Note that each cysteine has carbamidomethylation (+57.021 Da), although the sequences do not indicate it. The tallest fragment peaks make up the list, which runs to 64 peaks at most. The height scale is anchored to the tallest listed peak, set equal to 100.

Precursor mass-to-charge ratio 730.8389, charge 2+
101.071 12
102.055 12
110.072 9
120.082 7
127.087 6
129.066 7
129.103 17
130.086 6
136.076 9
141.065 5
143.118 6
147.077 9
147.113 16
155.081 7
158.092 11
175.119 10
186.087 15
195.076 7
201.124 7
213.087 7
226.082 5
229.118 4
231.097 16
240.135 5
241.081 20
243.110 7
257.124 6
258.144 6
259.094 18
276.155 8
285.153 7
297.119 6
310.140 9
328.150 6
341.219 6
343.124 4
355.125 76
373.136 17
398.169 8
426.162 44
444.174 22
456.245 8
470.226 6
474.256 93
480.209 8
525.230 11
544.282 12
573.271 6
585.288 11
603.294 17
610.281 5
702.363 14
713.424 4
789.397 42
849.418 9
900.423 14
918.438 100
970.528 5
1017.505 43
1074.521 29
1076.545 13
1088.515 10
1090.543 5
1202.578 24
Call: EENAVESVEPTEK [confident, 99%]
Calculated mass: 1459.6678 Da
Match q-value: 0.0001
Order not fixed by the main ion series: P10-T11
Identified fragments:
* 147.113 = y1
* 276.155 = y2
* 474.256 = y4
* 603.294 = y5
* 702.363 = y6
* 789.397 = y7
* 918.438 = y8
* 1017.505 = y9
* 1202.578 = y11
* 259.094 = b2
* 373.136 = b3
* 444.174 = b4
* 129.103 = y1-H2O
* 130.086 = y1-NH3
* 258.144 = y2-H2O
* 456.245 = y4-H2O
* 585.288 = y5-H2O
* 900.423 = y8-H2O
* 241.081 = b2-H2O
* 355.125 = b3-H2O
* 426.162 = b4-H2O
* 525.230 = b5-H2O
* 102.055 = a1
* 231.097 = a2
* 158.092 = internal-NA-CO
* 186.087 = internal-NA
* 201.124 = internal-VE-CO
* 229.118 = internal-VE
* 285.153 = internal-NAV
* 310.140 = internal-EPT-H2O
* 328.150 = internal-EPT

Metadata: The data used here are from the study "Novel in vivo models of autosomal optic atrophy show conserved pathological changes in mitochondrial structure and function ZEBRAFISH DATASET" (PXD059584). organism=Danio rerio. Conditions of this sample: material: larval heads. Enzyme: trypsin. The data come from Q Exactive. The peak lists were processed by MaxQuant, which moves fragments of known charge to their 1+ m/z.